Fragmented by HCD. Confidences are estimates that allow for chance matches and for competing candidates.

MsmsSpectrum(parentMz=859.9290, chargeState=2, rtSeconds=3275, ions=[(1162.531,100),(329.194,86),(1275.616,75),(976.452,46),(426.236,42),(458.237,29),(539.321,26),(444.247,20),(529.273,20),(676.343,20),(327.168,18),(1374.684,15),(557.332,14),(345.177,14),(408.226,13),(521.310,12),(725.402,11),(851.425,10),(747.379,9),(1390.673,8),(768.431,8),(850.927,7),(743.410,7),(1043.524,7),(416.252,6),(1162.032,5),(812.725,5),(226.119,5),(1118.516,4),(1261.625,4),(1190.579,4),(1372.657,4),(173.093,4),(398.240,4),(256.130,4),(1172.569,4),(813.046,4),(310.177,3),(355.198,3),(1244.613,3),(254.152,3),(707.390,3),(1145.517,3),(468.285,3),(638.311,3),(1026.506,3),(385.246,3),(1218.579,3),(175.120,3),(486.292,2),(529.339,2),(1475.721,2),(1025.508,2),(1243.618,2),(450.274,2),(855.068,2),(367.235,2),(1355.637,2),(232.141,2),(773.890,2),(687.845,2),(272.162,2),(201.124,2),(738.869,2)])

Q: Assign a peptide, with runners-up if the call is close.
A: ATATVLWDNAFAEPGR
Chance of being right: 0.99

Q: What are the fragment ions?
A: 173.093: b2 | 175.120: y1 | 201.124: internal TV | 226.119: b3-18 | 232.141: y2 | 254.152: internal ATV-18 | 272.162: internal ATV | 327.168: b4-18 | 329.194: y3 | 345.177: b4 | 385.246: internal ATVL | 416.252: a5 | 426.236: b5-18 | 444.247: b5 | 458.237: y4 | 529.273: y5 | 529.339: a6 | 539.321: b6-18 | 557.332: b6 | 638.311: y11^2 | 676.343: y6 | 687.845: y12^2 | 725.402: b7-18 | 743.410: b7 | 747.379: y7 | 773.890: y14^2 | 850.927: p-18^2 | 851.425: p-17^2 | 976.452: y9 | 1025.508: b10-18 | 1043.524: b10 | 1162.531: y10 | 1172.569: b11-18 | 1190.579: b11 | 1243.618: b12-18 | 1244.613: b12-18 M+1 | 1261.625: b12 | 1275.616: y11 | 1372.657: b13-18 | 1374.684: y12 | 1390.673: b13 | 1475.721: y13

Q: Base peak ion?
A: m/z 1162.531 is due to y10, that is, the last 10 residues (WDNAFAEPGR), charge 1+.

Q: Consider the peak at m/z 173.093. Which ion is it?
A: The peak at m/z 173.093 is b2: the first 2 residues (AT), charge 1+.

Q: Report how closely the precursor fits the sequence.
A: Expected m/z 859.9285; deviation +0.6 ppm.

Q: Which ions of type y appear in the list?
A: y1, y2, y3, y4, y5, y6, y7, y9, y10, y11, y12, y13 and y14.